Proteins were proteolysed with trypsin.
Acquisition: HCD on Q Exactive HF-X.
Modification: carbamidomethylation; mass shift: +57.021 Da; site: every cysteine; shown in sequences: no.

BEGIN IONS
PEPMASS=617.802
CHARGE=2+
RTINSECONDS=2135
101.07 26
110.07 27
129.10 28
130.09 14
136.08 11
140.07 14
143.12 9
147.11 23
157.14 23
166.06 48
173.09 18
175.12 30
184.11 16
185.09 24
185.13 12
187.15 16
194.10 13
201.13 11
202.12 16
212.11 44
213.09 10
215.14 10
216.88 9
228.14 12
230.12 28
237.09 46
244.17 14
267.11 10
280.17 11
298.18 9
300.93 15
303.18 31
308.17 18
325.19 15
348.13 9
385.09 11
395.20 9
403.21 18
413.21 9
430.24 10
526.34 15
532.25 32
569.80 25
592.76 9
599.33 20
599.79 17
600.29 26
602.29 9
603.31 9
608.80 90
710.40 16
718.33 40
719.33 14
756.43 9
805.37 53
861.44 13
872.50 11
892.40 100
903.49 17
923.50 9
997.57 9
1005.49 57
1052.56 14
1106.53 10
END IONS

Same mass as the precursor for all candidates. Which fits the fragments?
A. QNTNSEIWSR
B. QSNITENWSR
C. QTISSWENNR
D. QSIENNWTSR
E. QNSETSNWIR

Answer C: QTISSWENNR.

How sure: 99%
Peak identities:
- 175.12: y1
- 403.21: y3
- 532.25: y4
- 718.33: y5
- 805.37: y6
- 892.40: y7
- 1005.49: y8
- 1106.53: y9
- 230.12: b2
- 212.11: b2-H2O
- 213.09: b2-NH3
- 325.19: b3-H2O
- 101.07: a1
- 202.12: a2
- 608.80: precursor-H2O^2